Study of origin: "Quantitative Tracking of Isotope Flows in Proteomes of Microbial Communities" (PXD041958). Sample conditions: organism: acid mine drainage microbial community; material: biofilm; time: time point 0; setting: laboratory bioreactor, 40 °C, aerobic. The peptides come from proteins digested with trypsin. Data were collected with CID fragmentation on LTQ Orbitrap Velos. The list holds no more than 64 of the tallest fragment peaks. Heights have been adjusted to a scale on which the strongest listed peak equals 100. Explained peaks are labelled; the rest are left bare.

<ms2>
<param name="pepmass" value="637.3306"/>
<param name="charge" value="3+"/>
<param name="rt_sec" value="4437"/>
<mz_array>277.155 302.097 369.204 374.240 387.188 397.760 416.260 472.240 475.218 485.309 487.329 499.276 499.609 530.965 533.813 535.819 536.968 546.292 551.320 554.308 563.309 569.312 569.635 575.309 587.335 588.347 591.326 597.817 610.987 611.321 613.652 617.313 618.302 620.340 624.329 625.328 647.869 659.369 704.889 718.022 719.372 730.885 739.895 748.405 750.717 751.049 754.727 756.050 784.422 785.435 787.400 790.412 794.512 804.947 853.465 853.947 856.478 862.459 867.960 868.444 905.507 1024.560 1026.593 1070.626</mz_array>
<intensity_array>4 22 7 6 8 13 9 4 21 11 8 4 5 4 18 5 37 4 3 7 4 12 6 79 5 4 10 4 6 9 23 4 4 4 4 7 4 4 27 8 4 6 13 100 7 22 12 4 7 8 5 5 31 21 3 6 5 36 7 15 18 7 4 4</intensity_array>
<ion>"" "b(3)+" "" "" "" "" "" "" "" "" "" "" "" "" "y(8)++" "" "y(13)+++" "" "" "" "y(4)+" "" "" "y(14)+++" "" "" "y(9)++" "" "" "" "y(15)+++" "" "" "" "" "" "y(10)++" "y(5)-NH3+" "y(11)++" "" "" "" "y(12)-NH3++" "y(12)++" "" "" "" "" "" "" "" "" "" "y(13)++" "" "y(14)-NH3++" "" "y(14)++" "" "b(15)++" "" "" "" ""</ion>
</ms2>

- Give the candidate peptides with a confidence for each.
  ADDLSNIDKYVITMRR
Reliability: 99%
Other candidates: none close